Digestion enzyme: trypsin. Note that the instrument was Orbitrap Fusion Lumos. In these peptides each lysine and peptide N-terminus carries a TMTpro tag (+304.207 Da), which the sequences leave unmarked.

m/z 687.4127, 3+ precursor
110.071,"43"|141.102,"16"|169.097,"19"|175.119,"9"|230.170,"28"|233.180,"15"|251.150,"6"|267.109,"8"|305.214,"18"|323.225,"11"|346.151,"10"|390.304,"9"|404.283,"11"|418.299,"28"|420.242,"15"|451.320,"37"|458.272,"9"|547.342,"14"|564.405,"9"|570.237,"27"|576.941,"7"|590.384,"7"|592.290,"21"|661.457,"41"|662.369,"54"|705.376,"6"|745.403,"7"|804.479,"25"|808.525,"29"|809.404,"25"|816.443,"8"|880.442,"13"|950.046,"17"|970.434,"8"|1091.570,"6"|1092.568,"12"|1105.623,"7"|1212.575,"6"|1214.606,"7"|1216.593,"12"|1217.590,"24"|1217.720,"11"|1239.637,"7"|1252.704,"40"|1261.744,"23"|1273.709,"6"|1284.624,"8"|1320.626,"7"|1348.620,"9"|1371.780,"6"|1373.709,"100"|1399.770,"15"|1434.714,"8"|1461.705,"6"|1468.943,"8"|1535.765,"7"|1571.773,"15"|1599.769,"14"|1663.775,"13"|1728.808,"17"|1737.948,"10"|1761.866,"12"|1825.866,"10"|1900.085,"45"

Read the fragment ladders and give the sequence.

The precursor's neutral mass is 2059.216 Da, given m/z 687.4127 and charge 3+.

The y ladder begins at 19.018 (water plus a proton) and is read from the C-terminus:
y1 451.320: +432.302 = K(+304.21)
y2 564.405: +113.085 = L/I
y3 661.457: +97.052 = P
y4 808.525: +147.068 = F
y? 1468.943: +660.418 = an open gap
Delta mass, final y ion to intact peptide (MH+): 591.28 = an open gap

b ions: N-terminus first, starting mass one proton (1.007):
b1 420.242: +419.235 = D with the terminal +304.21
b3 592.290: +172.048 = maybe D + G; order not shown
b4 705.376: +113.086 = L/I
b6 1252.704: +547.328 = maybe D + K(+304.21); order not shown
b7 1399.770: +147.066 = F
From the final b ion to the whole peptide (MH+ minus water): 642.44 = an open gap

Putting the steps together: D<gap 172.048>L<gap 547.328>FPLK. This is not a full sequence. Leu and Ile weigh the same, so both are written L.

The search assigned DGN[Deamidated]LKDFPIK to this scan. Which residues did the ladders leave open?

- GN[Deamidated]: calculated 172.048, observed 172.048
- K[TMTpro]D: calculated 547.329, observed 547.328
Its calculated mass is 2059.214 Da, and the precursor gives 2059.216.

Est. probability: 98%
Fragment annotation: 451.320 is y(1) | 564.405 is y(2) | 661.457 is y(3) | 808.525 is y(4) | 1468.943 is y(7) | 420.242 is b(1) | 592.290 is b(3) | 705.376 is b(4) | 1252.704 is b(6) | 1399.770 is b(7) | 1371.780 is a(7) | 305.214 is tag ion